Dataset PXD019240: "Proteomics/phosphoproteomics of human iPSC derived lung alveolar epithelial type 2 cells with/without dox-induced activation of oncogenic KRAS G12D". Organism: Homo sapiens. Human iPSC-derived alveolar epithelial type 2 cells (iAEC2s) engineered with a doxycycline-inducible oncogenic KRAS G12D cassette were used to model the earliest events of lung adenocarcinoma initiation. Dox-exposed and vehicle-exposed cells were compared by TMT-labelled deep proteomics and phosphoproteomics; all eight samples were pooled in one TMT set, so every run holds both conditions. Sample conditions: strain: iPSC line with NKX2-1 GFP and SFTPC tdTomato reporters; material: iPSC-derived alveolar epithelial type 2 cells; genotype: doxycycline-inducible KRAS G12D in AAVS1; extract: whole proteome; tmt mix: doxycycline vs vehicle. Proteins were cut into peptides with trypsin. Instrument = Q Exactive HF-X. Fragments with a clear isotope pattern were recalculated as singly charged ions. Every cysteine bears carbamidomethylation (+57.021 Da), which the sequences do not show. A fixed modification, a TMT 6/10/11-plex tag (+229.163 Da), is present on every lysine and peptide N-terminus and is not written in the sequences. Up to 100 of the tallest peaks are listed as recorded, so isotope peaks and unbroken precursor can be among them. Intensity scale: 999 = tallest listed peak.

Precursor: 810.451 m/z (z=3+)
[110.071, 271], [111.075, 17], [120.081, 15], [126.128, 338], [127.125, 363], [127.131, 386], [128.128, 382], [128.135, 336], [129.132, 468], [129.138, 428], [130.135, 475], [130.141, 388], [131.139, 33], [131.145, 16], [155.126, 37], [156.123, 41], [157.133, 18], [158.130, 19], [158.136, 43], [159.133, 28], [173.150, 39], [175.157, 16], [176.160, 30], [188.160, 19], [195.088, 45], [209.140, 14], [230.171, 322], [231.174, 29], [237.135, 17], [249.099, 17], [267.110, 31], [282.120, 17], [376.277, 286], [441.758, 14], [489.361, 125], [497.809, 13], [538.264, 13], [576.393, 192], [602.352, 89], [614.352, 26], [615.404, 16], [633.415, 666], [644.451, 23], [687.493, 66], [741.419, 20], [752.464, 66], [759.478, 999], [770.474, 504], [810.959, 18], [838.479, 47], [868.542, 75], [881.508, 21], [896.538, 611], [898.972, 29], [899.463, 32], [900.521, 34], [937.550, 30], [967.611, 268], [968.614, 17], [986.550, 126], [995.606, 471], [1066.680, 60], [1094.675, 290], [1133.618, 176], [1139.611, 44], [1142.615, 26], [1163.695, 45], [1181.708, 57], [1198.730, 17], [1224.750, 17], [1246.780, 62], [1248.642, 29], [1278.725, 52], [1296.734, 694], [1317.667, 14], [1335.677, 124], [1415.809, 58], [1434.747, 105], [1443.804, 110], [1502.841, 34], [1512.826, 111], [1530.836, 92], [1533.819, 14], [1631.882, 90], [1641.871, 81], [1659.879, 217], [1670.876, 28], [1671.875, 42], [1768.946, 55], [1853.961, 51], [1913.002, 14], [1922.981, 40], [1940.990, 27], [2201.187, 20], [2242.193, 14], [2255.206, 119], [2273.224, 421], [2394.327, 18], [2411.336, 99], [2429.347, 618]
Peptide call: GKDHVVSDFSEHGSLK (99%)
Elemental formula: C99[13C]12H176N25[15N]3O32; Monoisotopic mass: 2428.3319 Da; Intensity explained: 88%; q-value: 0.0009; Neutral mass: 2428.331 Da; Order taken from the database: G1-K2
Ions assigned: 376.277 y1 +K, 489.361 y2 +L, 576.393 y3 +S, 633.415 y4 +G, 770.474 y5 +H, 986.550 y7 +SE, 1133.618 y8 +F, 1248.642 y9 +D, 1335.677 y10 +S, 1434.747 y11 +V, 1533.819 y12 +V, 1670.876 y13 +H, 644.451 b2 +GK, 759.478 b3 +D, 896.538 b4 +H, 995.606 b5 +V, 1094.675 b6 +V, 1181.708 b7 +S, 1296.734 b8 +D, 1443.804 b9 +F, 1530.836 b10 +S, 1659.879 b11 +E, 898.972 b12^2+ +H, 1853.961 b13 +G, 1940.990 b14 +S, 615.404 y4-H2O, 752.464 y5-H2O, 881.508 y6-H2O, 1317.667 y10-H2O, 1163.695 b7-H2O, 1278.725 b8-H2O, 1512.826 b10-H2O, 1641.871 b11-H2O, 1922.981 b14-H2O, 868.542 a4, 967.611 a5, 1066.680 a6, 1415.809 a9, 1502.841 a10, 1631.882 a11, 1913.002 a14, 2429.347 p, 195.088 int HG, 209.140 int HV-CO, 237.135 int HV, 249.099 int EH-H2O, 267.110 int EH, 282.120 int HGS, 110.071 immonium H, 120.081 immonium F, 230.171 whole tag, 126.128 reporter, 127.125 reporter, 127.131 reporter, 128.128 reporter, 128.135 reporter, 129.132 reporter, 129.138 reporter, 130.135 reporter, 130.141 reporter, 131.139 reporter, 131.145 reporter, 111.075 immonium H iso1, 231.174 whole tag iso1, 968.614 a5 iso1, 1671.875 y13 iso1